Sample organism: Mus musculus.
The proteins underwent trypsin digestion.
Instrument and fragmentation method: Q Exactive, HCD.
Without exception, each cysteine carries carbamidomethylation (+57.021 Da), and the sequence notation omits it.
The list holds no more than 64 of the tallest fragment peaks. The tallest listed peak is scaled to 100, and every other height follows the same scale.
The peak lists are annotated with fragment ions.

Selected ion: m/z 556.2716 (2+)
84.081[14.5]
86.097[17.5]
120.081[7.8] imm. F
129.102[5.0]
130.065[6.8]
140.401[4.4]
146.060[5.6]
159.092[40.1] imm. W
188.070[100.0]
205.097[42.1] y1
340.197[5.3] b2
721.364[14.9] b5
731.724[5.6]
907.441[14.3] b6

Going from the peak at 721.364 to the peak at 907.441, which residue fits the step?
The spacing comes out at 186.077. That corresponds to tryptophan (W), residue mass 186.079.

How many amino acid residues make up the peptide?
Its length is 7 residues.

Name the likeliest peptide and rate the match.
K[+114.0429]PFFSWW
Estimated confidence: 98%
Alternative assignments: -

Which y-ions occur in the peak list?
y1.

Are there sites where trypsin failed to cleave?
Missed cleavages: none.